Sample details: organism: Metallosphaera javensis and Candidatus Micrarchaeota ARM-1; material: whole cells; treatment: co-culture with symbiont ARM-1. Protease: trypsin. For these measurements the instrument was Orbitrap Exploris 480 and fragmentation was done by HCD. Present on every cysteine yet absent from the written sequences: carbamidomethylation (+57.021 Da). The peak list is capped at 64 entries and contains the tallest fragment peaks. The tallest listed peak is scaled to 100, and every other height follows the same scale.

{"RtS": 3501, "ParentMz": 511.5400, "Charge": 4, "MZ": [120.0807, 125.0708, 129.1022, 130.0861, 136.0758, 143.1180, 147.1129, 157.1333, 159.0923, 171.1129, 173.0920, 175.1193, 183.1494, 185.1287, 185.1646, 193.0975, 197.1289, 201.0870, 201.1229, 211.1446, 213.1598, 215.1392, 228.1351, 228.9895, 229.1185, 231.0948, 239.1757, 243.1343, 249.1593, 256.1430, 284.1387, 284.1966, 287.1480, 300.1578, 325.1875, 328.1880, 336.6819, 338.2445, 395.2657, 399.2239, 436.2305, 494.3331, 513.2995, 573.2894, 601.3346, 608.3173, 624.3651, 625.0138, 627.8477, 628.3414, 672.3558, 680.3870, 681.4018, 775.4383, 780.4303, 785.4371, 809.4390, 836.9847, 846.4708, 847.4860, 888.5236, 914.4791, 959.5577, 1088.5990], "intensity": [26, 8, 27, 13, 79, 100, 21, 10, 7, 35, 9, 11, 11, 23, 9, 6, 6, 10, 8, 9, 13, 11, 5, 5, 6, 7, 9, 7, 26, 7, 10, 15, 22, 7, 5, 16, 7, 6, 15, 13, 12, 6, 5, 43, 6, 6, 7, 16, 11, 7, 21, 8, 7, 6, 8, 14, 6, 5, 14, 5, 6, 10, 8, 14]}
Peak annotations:
175.1193 y1
436.2305 y3
573.2894 y4
287.1480 y4^2+
672.3558 y5
336.6819 y5^2+
785.4371 y6
914.4791 y7
627.8477 y11^2+
780.4303 y13^2+
836.9847 y14^2+
601.3346 y15^3+
625.0138 y16^3+
171.1129 b2
846.4708 b8
959.5577 b9
143.1180 a2
173.0920 int AE-28
185.1646 int LV-28
201.0870 int AE
213.1598 int LV
215.1392 int EI-28
228.1351 int GLG
243.1343 int EI
284.1966 int LGI
120.0807 F immonium
136.0758 Y immonium
Assignment: AVAEIYK[Methyl]GLGIELVHNFR, high
PTMs: methylation on K7; Formula: C95H151N25O25; Precursor mass error: -0.2 ppm; Matched intensity: 59%; Cleavages seen: 13 of 17